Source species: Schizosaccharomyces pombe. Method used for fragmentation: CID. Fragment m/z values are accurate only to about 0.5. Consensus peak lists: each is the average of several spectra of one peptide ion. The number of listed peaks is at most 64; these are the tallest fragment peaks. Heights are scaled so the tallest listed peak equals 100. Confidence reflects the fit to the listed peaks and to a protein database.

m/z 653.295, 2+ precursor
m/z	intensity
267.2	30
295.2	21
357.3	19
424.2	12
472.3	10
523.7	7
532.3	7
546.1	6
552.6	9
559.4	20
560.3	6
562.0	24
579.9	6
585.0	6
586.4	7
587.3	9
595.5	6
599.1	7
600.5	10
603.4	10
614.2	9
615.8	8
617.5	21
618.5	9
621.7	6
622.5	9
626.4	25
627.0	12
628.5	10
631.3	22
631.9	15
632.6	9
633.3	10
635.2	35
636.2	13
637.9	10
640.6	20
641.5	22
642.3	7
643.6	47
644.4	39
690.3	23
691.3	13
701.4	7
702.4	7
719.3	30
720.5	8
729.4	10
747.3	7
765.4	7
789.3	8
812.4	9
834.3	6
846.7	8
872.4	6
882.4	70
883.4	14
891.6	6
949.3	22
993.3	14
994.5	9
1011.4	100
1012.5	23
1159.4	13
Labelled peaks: y3 +PIK 357.3, y4 +D 472.3, y5 +S 559.4, y6 +C[+57.0215] 719.3, y7 +Y 882.4, y8 +E 1011.4, y9²⁺ +F 579.9, b2 +FF 295.2, b3 +E 424.2, b4 +Y 587.3, b5 +C[+57.0215] 747.3, b6 +S 834.3, b7 +D 949.3, b9 +PI 1159.4, y6-H2O 701.4, a2 267.2, y5 iso1 560.3, y7 iso1 883.4, y8 iso1 1012.5
Proposed sequence: FFEYC[+57.0215]SDPIK
P(correct): 99%
Modifications: carbamidomethylation on C5
Formula: C61H84N12O18S
Calculated monoisotopic mass: 1304.5747 Da
Cleavages seen: 8 of 9
Taxon: Schizosaccharomyces pombe
Stretches of unproven order: P8-I9